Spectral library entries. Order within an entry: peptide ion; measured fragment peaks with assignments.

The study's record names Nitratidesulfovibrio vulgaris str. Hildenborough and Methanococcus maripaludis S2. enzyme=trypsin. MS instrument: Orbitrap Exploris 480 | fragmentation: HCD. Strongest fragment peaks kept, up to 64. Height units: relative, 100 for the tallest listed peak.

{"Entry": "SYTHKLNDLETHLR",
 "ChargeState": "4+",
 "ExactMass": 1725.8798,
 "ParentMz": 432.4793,
 "mass_to_charge": [102.05,110.07,120.08,129.10,136.08,147.11,175.12,178.09,195.09,201.13,213.14,223.11,223.14,239.11,251.10,262.20,263.66,266.16,288.20,319.18,344.70,347.21,353.22,355.19,367.21,369.96,384.72,397.73,402.25,410.72,410.97,411.73,413.22,413.57,423.72,425.26,427.57,427.97,428.23,442.24,453.25,459.25,468.24,468.74,486.93,487.26,492.94,499.26,526.31,541.62,547.29,555.80,565.31,608.31,611.34,619.85,637.34,655.35,709.37,712.37,768.44,883.47,997.51,1110.60],
 "intensity": [4,15,5,13,29,6,13,6,6,4,10,100,3,19,11,5,16,3,18,5,7,4,5,6,4,8,8,9,9,3,3,4,5,4,5,15,7,10,14,4,5,25,3,7,5,10,34,5,33,4,4,6,16,4,7,21,5,36,6,5,7,4,5,4],
 "ann": ["Imm-E","Imm-H","","","Imm-Y","","y1","","","","y3++","a2","","int TH","b2","","y4++","int HK","y2","y5-H2O++","","","","","int THK","y12++++","y6++","","","y13++++","y13++++ M+1","","","y10+++","","y3","","prec-H2O++++","prec-NH3++++","y7++","","y11+++","","","","","y12+++","y8++","y4","","y13+++","y9++","","","y10-NH3++","y10++","y5-H2O","y5","","b6-H2O","y6","y7","y8","y9"]}
How sure: 99%